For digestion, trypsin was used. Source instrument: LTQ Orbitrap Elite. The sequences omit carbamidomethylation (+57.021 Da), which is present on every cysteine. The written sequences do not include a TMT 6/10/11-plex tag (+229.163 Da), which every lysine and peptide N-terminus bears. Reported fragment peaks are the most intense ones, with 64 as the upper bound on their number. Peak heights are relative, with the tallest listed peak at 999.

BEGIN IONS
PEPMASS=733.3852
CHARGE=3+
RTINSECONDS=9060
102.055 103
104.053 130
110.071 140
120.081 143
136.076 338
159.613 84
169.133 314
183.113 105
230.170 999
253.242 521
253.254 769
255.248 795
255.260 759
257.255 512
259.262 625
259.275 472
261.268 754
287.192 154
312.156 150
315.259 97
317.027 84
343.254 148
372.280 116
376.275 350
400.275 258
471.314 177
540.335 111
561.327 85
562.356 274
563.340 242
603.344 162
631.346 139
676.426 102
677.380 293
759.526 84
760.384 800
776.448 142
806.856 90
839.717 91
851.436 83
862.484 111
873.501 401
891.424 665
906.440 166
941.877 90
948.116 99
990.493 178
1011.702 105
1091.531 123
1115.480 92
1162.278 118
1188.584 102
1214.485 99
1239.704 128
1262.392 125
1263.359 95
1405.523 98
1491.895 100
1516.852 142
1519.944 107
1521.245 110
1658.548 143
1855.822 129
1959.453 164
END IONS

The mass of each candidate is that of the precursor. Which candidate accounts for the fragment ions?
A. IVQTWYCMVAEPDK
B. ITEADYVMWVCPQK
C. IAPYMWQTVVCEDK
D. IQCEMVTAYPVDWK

Best fit: D
Matched fragment ions of the b and y series: 2 for A, 2 for B, 2 for C and 12 for D.

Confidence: 99%
Peaks accounted for: [(376.275, "y1"), (562.356, "y2"), (677.380, "y3"), (776.448, "y4"), (873.501, "y5"), (343.254, "b1"), (471.314, "b2"), (631.346, "b3"), (760.384, "b4"), (891.424, "b5"), (990.493, "b6"), (1091.531, "b7"), (315.259, "a1"), (603.344, "a3"), (312.156, "internal PVD"), (102.055, "Imm-E"), (104.053, "Imm-M"), (136.076, "Imm-Y"), (230.170, "tag ion")]